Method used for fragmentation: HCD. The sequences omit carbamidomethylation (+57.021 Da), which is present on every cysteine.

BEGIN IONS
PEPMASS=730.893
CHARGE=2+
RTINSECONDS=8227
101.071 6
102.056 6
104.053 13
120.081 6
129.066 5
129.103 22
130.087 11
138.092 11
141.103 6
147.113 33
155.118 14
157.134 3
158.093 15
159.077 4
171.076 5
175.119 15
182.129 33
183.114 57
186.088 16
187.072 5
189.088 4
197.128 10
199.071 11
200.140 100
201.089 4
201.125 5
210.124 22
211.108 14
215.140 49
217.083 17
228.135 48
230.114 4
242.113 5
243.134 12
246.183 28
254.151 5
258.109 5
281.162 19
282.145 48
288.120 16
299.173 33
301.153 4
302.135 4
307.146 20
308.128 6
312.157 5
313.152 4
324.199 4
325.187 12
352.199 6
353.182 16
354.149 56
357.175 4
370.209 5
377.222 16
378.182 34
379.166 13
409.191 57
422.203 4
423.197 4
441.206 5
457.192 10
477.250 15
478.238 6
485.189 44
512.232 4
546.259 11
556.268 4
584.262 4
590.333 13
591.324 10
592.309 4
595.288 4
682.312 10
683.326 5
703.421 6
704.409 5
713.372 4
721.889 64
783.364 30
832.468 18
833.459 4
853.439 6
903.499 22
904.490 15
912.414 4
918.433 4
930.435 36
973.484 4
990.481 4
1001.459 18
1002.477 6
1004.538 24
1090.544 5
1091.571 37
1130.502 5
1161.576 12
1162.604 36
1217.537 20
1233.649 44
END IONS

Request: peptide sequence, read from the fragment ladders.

Given a precursor m/z of 730.893 and a charge of 2+, the neutral mass equals 1459.771 Da.

Reading the y ions from the C-terminus, with water plus a proton (19.018) as the start:
y1 147.113: +128.095 = K
y2 307.146: +160.033 = C(+57.02)
y3 378.182: +71.036 = A
y4 477.250: +99.068 = V
y5 590.333: +113.083 = L/I
y6 703.421: +113.088 = L/I
y7 832.468: +129.047 = tentatively E
y8 903.499: +71.031 = A
y9 1004.538: +101.039 = T
y10 1091.571: +87.033 = S
y11 1162.604: +71.033 = A
y12 1233.649: +71.045 = A
Delta mass, final y ion to intact peptide (MH+): 227.13 = a gap that could be A + R, or L/I + N, or Q + V

In the b series, reading runs from the N-terminus and begins at a proton (1.007):
b2 228.135: +227.128 = a gap that could be A + R, or L/I + N, or Q + V
b3 299.173: +71.038 = A
b4 370.209: +71.036 = A

Result: <gap 227.128>AASTA<gap 129.047>LLVACK, incomplete where a mass is shown. Leu and Ile weigh the same, so both are written L.

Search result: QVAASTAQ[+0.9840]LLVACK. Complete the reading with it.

The gap of 227.128 is QV, calculated 227.127.
The gap of 129.047 is Q[+0.9840], calculated 129.043.
Total: 1459.770 Da calculated, 1459.771 Da from the precursor.

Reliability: very strong
Ions assigned: {"a1": 101.071, "y1-H2O": 129.103, "y1-NH3": 130.087, "y1": 147.113, "internal AS": 159.077, "internal ST-H2O": 171.076, "internal ST": 189.088, "a2": 200.140, "internal AQ[+0.9840]": 201.089, "b2-H2O": 210.124, "b2-NH3": 211.108, "internal Q[+0.9840]L-CO": 215.140, "b2": 228.135, "internal AAS": 230.114, "internal Q[+0.9840]L": 243.134, "b3-H2O": 281.162, "b3-NH3": 282.145, "b3": 299.173, "internal TAQ[+0.9840]": 302.135, "y2": 307.146, "b4-H2O": 352.199, "b4-NH3": 353.182, "b4": 370.209, "y3": 378.182, "y4": 477.250, "y5": 590.333, "y6": 703.421, "precursor-H2O^2": 721.889, "y7": 832.468, "b9-H2O": 853.439, "y8": 903.499, "y9": 1004.538, "y10": 1091.571, "y11": 1162.604, "y12": 1233.649}